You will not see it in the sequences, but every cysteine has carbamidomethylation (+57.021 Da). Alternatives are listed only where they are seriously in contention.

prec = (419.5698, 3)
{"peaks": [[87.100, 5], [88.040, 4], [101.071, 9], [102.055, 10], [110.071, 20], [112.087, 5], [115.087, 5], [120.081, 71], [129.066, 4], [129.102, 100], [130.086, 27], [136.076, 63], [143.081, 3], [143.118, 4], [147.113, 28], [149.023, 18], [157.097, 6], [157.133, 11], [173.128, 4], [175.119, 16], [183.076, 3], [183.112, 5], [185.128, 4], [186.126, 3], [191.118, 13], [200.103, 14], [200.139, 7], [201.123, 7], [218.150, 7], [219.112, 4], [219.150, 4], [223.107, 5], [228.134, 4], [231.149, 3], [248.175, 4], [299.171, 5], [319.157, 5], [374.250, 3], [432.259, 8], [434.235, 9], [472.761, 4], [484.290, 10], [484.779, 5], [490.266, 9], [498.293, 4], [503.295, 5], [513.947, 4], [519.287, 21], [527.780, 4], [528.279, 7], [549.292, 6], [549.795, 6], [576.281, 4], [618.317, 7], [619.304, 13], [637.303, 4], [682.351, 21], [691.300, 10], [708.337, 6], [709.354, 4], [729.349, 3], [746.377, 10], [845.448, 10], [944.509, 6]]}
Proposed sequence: IAQVVQDQ(deam)ARK
Certainty: 0.95
Not ruled out: none
Chemical formula: C53H93N17O18; Explained intensity: 35%; Bond coverage: 8 of 10; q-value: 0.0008; Neutral mass: 1255.688 Da; Residues the ladder does not order: I1-A2, A9-R10
Assignments: y1 at 147.113; y3 at 374.250; y4 at 503.295; y5 at 618.317; y6 at 746.377; y7 at 845.448; y8 at 944.509; y8++ at 472.761; b2 at 185.128; y1-H2O at 129.102; y1-NH3 at 130.086; y6-NH3 at 729.349; y9-H2O++ at 527.780; y9-NH3++ at 528.279; a2 at 157.133; imm. D at 88.040; imm. Q at 101.071; imm. R-NH3 at 112.087

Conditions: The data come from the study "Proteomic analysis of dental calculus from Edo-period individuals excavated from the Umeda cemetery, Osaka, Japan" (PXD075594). Recorded for this sample: organism: Homo sapiens; material: dental calculus (archaeological). Peptides were produced with trypsin as the protease. The instrument in this experiment was Q Exactive Plus; ions were fragmented by HCD.